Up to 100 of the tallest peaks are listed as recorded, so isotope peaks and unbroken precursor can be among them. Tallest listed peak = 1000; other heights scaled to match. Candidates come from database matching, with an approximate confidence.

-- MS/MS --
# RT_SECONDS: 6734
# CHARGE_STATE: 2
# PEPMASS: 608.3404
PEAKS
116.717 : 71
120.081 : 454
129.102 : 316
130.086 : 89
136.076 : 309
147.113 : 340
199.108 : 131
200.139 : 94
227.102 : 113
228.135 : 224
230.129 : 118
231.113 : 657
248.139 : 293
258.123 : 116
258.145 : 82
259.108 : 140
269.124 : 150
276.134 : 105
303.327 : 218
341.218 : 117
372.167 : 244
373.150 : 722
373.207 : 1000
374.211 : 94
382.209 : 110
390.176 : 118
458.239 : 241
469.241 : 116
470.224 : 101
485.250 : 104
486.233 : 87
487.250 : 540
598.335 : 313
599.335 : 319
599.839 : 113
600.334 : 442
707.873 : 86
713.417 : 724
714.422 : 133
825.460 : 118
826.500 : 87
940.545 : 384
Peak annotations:
147.11 → y1 +K
373.21 → y3 +PE
487.25 → y4 +N
600.33 → y5 +I
713.42 → y6 +I
826.50 → y7 +I
940.55 → y8 +N
276.13 → b2 +QF
390.18 → b3 +N
129.10 → y1-H2O
130.09 → y1-NH3
258.15 → y2-H2O
469.24 → y4-H2O
470.22 → y4-NH3
258.12 → b2-H2O
259.11 → b2-NH3
372.17 → b3-H2O
373.15 → b3-NH3
485.25 → b4-H2O
486.23 → b4-NH3
598.34 → b5-H2O
825.46 → b7-H2O
248.14 → a2
599.34 → precursor-H2O++
199.11 → int PE-CO
200.14 → int NI-CO
227.10 → int PE
228.14 → int NI
341.22 → int NII
120.08 → imm F
374.21 → y3 isotope
599.84 → precursor-H2O++ isotope
714.42 → y6 isotope
Proposed peptides:
  QFNIIINPEK (almost certain, 99%)
Chemical formula: C56H90N14O16 | Monoisotopic mass: 1214.6659 Da | Error: +0.3 ppm | Intensity explained: 81% | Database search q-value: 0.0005 | From protein: Acriflavin resistance protein (NAMH_1438, B9L642) | Measured neutral mass: 1214.666 Da | Order taken from the database: Q1-F2, P8-E9

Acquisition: The biological material was derived from Nautilia sp. PV-1. Sample details: strain: PV-1; material: cells; genome: NZ_CP026530. Digestion enzyme: trypsin. The spectra were recorded on Q Exactive HF.